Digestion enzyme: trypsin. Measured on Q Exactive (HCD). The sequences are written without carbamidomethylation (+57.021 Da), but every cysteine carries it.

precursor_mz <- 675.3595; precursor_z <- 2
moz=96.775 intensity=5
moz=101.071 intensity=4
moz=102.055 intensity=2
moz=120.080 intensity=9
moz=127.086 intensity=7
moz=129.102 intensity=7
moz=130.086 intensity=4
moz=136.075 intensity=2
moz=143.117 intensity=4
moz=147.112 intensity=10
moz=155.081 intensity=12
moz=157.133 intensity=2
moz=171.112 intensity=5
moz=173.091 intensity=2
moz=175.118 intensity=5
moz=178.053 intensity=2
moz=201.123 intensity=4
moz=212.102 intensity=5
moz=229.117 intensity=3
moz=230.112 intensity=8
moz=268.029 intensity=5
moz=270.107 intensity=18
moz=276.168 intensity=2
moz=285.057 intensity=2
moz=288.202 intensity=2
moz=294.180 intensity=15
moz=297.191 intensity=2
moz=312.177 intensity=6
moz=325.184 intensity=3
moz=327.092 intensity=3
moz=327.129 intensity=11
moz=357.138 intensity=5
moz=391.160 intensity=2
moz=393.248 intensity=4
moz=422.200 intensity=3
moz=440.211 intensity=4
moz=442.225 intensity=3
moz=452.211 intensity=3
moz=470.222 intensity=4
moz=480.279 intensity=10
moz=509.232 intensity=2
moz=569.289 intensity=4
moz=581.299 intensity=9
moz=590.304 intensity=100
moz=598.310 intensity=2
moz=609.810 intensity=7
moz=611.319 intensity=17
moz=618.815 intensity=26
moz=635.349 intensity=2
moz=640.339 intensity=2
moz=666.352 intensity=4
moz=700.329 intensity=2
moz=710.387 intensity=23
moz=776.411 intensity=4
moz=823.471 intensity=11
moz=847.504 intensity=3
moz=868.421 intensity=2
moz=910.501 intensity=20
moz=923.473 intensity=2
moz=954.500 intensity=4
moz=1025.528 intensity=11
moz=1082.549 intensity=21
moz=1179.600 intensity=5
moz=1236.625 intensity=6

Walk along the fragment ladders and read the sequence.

A precursor at m/z 675.3595 with charge 2+ means a neutral mass of 1348.704 Da.

Starting from water plus a proton (19.018), the y series reads from the C-terminus:
y1 147.112: +128.094 = K
y2 294.180: +147.068 = F
y3 393.248: +99.068 = V
y4 480.279: +87.031 = S
y5 611.319: +131.040 = M
y6 710.387: +99.068 = V
y7 823.471: +113.084 = L/I
y8 910.501: +87.030 = S
y9 1025.528: +115.027 = D
y10 1082.549: +57.021 = G
y11 1179.600: +97.051 = P
y12 1236.625: +57.025 = G
The whole peptide (MH+) lies 113.09 above the last y ion, matching L/I

For the b series, read from the N-terminus and start from a proton (1.007):
b2 171.112: +170.105 = possibly A + V, or G + L/I
b4 325.184: +154.072 = possibly G + P
b5 440.211: +115.027 = D

Spectrum assigned to LGPGDSLVMSVFK (calc. 1348.706 Da). The masses do not tell L from I, so that choice is not read from the ladders.

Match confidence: 0.99
Matched peaks: immonium F at 120.080, internal-GP-CO at 127.086, y1-H2O at 129.102, y1-NH3 at 130.086, a2 at 143.117, y1 at 147.112, internal-GP at 155.081, b2 at 171.112, internal-SL at 201.123, internal-GPG at 212.102, internal-PGD at 270.107, y2-H2O at 276.168, y2 at 294.180, a4 at 297.191, b4 at 325.184, internal-GPGD at 327.129, internal-PGDS at 357.138, y3 at 393.248, b5-H2O at 422.200, b5 at 440.211, internal-PGDSL at 470.222, y4 at 480.279, b6-H2O at 509.232, internal-PGDSLV at 569.289, y11-H2O(2+) at 581.299, y11(2+) at 590.304, y12-H2O(2+) at 609.810, y5 at 611.319, y12(2+) at 618.815, parent-H2O(2+) at 666.352, y6 at 710.387, y7 at 823.471, y8 at 910.501, y9 at 1025.528, y10 at 1082.549, y11 at 1179.600, y12 at 1236.625